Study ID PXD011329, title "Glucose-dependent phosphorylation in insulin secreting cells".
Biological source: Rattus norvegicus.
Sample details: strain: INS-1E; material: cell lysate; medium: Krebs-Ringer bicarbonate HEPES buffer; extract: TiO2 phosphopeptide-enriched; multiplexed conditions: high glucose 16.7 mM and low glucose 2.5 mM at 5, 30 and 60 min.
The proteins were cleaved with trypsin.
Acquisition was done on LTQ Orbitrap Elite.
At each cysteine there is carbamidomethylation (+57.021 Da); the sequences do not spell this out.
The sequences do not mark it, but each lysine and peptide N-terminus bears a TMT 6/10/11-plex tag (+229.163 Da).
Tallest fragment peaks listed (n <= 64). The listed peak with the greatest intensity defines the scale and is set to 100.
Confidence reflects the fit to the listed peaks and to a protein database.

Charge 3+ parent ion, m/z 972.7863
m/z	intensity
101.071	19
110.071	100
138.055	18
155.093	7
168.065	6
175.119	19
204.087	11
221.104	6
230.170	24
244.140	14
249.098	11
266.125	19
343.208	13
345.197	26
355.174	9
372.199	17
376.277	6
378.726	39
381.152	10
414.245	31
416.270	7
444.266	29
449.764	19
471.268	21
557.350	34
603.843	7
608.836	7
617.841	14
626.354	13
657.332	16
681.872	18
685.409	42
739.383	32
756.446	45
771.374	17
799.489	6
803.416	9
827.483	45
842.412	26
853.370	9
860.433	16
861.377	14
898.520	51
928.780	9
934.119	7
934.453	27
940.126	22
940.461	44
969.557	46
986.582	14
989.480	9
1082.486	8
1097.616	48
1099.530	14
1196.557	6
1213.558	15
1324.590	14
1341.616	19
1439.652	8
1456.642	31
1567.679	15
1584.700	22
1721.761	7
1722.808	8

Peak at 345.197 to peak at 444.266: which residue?
The gap is 99.069, which matches valine (V), residue mass 99.068.

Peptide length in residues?
Peptide length = 24 residues.

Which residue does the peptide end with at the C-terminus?
The residue is arginine (R).

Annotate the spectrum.
175.119  y1
345.197  b1
444.266  b2
557.350  b3
685.409  b4
756.446  b5
827.483  b6
898.520  b7
969.557  b8
1097.616  b9
617.841  b10++
681.872  b11++
739.383  b12++
803.416  b13++
860.433  b14++
244.140  y2-H3PO4
372.199  y3-H3PO4
471.268  y4-H3PO4
657.332  y6-H3PO4
771.374  y7-H3PO4
842.412  y8-H3PO4
1213.558  y11-H3PO4
1341.616  y12-H3PO4
1456.642  y13-H3PO4
1584.700  y14-H3PO4
1721.761  y15-H3PO4
861.377  y15-H3PO4++
608.836  b10-H2O++
416.270  a2
799.489  a6
940.126  precursor-H3PO4+++
266.125  internal QH
381.152  internal HQD
101.071  immonium Q
110.071  immonium H
230.170  tag ion
940.461  precursor-H3PO4+++ M+1

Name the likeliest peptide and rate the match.
DVLQAAAAQHQDQNQEANGEVQS[Phospho]R (near certain)

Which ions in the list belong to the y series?
y1.